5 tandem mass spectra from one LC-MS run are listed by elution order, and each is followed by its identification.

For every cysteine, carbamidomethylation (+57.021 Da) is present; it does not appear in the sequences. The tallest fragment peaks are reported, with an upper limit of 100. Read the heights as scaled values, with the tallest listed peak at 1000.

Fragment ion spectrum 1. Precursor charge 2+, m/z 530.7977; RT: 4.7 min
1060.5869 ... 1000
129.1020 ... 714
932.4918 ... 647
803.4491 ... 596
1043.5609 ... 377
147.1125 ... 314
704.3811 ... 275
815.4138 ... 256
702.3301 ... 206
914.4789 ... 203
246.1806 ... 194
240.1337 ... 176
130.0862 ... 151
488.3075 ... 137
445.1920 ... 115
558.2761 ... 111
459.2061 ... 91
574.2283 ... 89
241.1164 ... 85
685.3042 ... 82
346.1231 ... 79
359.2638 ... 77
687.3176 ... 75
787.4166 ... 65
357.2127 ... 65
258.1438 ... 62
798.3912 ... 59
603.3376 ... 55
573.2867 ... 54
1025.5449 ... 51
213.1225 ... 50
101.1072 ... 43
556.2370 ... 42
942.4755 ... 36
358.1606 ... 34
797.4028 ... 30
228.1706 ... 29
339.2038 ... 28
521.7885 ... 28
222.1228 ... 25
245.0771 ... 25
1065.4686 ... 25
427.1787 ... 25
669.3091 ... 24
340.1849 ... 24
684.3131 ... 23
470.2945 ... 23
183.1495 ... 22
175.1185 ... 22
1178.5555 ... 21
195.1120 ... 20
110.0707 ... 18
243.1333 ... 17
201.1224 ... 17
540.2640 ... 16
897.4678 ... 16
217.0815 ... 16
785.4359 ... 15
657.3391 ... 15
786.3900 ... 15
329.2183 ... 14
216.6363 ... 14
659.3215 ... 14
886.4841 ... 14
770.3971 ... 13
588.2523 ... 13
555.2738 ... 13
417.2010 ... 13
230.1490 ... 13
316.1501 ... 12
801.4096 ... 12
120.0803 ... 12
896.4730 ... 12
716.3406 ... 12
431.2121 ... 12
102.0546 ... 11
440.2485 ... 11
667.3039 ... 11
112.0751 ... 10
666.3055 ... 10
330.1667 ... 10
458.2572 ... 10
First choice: KEVTDEIVK [confident, 99%]
Modifications: none | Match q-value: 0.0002
Matched peaks:
- precursor+, 1060.5869
- y1-H2O+, 129.1020
- y8+, 932.4918
- y7+, 803.4491
- y1+, 147.1125
- y6+, 704.3811
- b7+, 815.4138
- b6+, 702.3301
- b8+, 914.4789
- y2+, 246.1806
- b2-H2O+, 240.1337
- y1-NH3+, 130.0862
- y4+, 488.3075
- internal EVTD, 445.1920
- internal TDEI, 459.2061
- b2-NH3+, 241.1164
- b6-NH3+, 685.3042
- internal TDE, 346.1231
- y3+, 359.2638
- a7+, 787.4166
- b3+, 357.2127
- b2+, 258.1438
- b7-NH3+, 798.3912
- y5+, 603.3376
- b5+, 573.2867
- a1+, 101.1072
- internal DEI, 358.1606
- b7-H2O+, 797.4028
- y2-H2O+, 228.1706
- b3-H2O+, 339.2038
- precursor-H2O++, 521.7885
- internal DE, 245.0771
- b3-NH3+, 340.1849
- b6-H2O+, 684.3131
- y4-H2O+, 470.2945
- internal EI, 243.1333
- internal VT, 201.1224
- internal TD, 217.0815
- y7-H2O+, 785.4359
- a3+, 329.2183
- a8+, 886.4841
- b5-H2O+, 555.2738
- a2+, 230.1490
- internal VTD, 316.1501
- b8-H2O+, 896.4730
- imm E, 102.0546
- b4-H2O+, 440.2485
- internal EVT, 330.1667
- b4+, 458.2572

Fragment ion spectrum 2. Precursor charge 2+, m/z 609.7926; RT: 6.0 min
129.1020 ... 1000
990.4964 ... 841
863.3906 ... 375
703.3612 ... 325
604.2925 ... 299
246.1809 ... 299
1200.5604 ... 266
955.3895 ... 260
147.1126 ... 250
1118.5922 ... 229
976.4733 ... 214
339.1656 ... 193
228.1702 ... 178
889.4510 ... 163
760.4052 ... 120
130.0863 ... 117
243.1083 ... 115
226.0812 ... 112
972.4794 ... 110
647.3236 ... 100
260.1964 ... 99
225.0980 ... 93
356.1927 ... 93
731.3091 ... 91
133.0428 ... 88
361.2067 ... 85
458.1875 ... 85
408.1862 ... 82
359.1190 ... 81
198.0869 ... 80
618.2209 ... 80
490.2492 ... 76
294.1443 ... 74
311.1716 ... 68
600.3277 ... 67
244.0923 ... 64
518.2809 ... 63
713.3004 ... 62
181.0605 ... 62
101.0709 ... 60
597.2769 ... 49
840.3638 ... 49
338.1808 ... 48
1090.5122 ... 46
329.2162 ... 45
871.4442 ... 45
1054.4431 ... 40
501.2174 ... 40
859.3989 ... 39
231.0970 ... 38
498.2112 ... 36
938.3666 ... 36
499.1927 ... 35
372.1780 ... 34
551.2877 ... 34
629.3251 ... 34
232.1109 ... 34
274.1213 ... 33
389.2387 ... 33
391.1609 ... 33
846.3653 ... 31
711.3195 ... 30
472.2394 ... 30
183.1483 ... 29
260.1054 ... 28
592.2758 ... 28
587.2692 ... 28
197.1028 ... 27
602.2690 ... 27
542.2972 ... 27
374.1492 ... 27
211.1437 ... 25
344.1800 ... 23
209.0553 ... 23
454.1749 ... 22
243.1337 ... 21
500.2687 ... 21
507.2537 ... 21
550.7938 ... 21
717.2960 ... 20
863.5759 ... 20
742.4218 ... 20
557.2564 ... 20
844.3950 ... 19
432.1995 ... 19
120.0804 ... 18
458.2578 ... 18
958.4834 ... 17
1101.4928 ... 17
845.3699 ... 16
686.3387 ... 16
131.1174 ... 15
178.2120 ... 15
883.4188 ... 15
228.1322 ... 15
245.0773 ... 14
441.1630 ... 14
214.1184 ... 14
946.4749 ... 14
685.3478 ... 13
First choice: QNLCVNEDVK [confident, 99%]
Modifications: only the fixed ones | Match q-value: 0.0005
Matched peaks:
- y1-H2O+, 129.1020
- y7+, 863.3906
- y6+, 703.3612
- y5+, 604.2925
- y2+, 246.1809
- b8-H2O+, 955.3895
- y1+, 147.1126
- y8+, 976.4733
- b3-NH3+, 339.1656
- y1-NH3+, 130.0863
- b2+, 243.1083
- b2-NH3+, 226.0812
- b2-H2O+, 225.0980
- b3+, 356.1927
- imm C(cam), 133.0428
- y3+, 361.2067
- internal VNED, 458.1875
- internal NED, 359.1190
- y4+, 490.2492
- a1+, 101.0709
- b5-H2O+, 597.2769
- b7-H2O+, 840.3638
- b3-H2O+, 338.1808
- y9+, 1090.5122
- b4-H2O+, 498.2112
- b4-NH3+, 499.1927
- y7-NH3+, 846.3653
- b6-H2O+, 711.3195
- y4-H2O+, 472.2394
- y5-NH3+, 587.2692
- internal CVN, 374.1492
- y3-NH3+, 344.1800
- y7++, 432.1995
- y6-NH3+, 686.3387
- y6-H2O+, 685.3478
Likely also present: VKTEIEEELK/2 at m/z 609.33, with b2+ 228.1702, y2+ 260.1964, b3+ 329.2162, y3+ 389.2387, b4+ 458.2578, y4+ 518.2809, y5+ 647.3236, y6+ 760.4052, y7+ 889.4510, y8+ 990.4964, y9+ 1118.5922

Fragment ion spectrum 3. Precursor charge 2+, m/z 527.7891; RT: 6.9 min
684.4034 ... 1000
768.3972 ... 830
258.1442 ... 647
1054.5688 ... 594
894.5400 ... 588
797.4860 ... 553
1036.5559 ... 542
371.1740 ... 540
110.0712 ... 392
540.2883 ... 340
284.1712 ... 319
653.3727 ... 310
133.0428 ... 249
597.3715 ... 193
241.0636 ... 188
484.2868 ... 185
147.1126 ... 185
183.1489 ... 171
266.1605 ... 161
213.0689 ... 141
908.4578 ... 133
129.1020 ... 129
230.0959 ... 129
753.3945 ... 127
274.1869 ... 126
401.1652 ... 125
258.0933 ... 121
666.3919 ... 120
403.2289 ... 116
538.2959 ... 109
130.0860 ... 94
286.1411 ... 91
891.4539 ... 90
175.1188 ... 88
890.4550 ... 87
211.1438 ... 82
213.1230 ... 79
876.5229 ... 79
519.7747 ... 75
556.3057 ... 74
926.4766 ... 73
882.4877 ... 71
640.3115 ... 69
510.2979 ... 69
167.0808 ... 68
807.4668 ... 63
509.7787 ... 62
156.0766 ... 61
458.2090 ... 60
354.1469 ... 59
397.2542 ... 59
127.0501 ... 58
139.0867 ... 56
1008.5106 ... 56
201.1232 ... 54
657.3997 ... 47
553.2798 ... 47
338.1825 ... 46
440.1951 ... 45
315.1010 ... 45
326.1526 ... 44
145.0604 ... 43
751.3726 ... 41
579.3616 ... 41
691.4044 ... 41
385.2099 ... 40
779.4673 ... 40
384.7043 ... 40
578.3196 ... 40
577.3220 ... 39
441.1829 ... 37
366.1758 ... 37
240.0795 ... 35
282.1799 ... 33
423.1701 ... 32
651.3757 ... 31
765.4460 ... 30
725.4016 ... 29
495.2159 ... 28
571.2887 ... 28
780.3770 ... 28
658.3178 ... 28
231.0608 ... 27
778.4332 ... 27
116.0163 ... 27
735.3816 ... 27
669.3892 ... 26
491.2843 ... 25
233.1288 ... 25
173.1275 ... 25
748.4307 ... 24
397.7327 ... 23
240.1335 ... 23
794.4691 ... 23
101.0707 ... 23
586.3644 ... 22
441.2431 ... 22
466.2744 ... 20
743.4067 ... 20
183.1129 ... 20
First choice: CPISLSLHK [confident, 99%]
Modifications: only the fixed ones | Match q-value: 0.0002
Matched peaks:
- y6+, 684.4034
- precursor+, 1054.5688
- y8+, 894.5400
- y7+, 797.4860
- b3+, 371.1740
- imm H, 110.0712
- y2+, 284.1712
- a1+, 133.0428
- y5+, 597.3715
- y4+, 484.2868
- y1+, 147.1126
- internal PI-CO, 183.1489
- y2-H2O+, 266.1605
- b8+, 908.4578
- y1-H2O+, 129.1020
- a2+, 230.0959
- b7-H2O+, 753.3945
- b2+, 258.0933
- y6-H2O+, 666.3919
- y1-NH3+, 130.0860
- b8-H2O+ M+1, 891.4539
- b8-H2O+, 890.4550
- internal PI, 211.1438
- y8-H2O+, 876.5229
- b6-H2O+, 640.3115
- b4+, 458.2090
- y3+, 397.2542
- internal IS, 201.1232
- b5-H2O+, 553.2798
- internal SLH, 338.1825
- b4-H2O+, 440.1951
- y5-H2O+, 579.3616
- b2-H2O+, 240.0795
- b5+, 571.2887
- b6+, 658.3178
- internal IS-CO, 173.1275
- y4-H2O+, 466.2744
- internal IS-H2O, 183.1129

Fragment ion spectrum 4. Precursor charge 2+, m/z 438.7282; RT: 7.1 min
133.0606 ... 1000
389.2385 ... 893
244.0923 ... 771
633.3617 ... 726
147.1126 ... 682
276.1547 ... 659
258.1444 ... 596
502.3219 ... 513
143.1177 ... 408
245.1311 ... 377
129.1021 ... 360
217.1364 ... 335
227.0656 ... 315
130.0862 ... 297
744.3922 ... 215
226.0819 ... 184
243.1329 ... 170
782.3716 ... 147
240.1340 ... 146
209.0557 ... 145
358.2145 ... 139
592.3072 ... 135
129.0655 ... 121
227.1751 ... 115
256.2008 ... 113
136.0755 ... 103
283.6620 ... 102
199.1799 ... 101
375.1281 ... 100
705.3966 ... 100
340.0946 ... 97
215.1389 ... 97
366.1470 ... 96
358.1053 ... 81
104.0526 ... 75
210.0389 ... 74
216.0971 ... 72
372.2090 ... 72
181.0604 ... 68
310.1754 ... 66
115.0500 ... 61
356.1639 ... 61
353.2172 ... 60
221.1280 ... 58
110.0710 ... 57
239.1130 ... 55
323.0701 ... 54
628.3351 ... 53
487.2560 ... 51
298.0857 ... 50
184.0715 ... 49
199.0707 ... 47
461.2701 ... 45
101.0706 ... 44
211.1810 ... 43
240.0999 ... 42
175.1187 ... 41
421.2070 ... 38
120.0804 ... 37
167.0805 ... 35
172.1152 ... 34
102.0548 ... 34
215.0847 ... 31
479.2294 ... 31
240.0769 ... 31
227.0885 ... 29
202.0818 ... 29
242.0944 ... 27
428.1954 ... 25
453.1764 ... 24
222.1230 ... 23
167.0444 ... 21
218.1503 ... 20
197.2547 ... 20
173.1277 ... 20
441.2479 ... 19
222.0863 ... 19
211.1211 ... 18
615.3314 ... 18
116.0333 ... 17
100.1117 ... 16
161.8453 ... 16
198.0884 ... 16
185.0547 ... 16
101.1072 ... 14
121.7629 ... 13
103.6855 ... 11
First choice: DQMILEK [confident, 99%]
Modifications: none | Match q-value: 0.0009
Matched peaks:
- y3+, 389.2385
- b2+, 244.0923
- y5+, 633.3617
- y1+, 147.1126
- y2+, 276.1547
- y2-H2O+, 258.1444
- y4+, 502.3219
- internal MI, 245.1311
- y1-H2O+, 129.1021
- internal MI-CO, 217.1364
- b2-NH3+, 227.0656
- y1-NH3+, 130.0862
- y6-NH3+, 744.3922
- b2-H2O+, 226.0819
- internal LE, 243.1329
- internal MIL, 358.2145
- internal IL, 227.1751
- internal IL-CO, 199.1799
- b3+, 375.1281
- internal LE-CO, 215.1389
- b3-NH3+, 358.1053
- imm M, 104.0526
- a2+, 216.0971
- y3-NH3+, 372.2090
- internal MILE, 487.2560
- imm Q, 101.0706
- imm E, 102.0548
- imm K, 101.1072

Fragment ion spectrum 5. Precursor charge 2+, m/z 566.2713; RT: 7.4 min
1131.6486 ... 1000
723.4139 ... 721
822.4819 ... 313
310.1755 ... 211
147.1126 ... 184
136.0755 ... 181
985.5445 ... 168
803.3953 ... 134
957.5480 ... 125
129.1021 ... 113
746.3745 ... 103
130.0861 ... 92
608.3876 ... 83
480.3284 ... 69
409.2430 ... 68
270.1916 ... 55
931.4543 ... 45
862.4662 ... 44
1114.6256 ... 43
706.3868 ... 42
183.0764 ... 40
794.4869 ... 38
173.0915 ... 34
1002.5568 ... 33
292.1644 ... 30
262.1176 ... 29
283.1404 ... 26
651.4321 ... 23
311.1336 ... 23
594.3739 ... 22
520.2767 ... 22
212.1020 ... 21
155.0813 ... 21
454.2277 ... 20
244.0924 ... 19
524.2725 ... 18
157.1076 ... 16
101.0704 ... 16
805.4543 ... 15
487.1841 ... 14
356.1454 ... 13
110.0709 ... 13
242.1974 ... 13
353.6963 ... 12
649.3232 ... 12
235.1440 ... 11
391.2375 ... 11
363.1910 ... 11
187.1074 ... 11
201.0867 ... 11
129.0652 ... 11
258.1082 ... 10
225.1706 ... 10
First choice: EAGAGPEEMLK [confident, 99%]
Modifications: none | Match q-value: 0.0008
Matched peaks:
- y1+, 147.1126
- y7+, 803.3953
- y1-H2O+, 129.1021
- y6+, 746.3745
- y1-NH3+, 130.0861
- y9+, 931.4543
- b2-H2O+, 183.0764
- a2+, 173.0915
- b4-H2O+, 311.1336
- y4+, 520.2767
- y5+, 649.3232
- y3+, 391.2375
- b2+, 201.0867
- b3+, 258.1082

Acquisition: Proteins were cut into peptides with trypsin. Instrument = Orbitrap Fusion Lumos.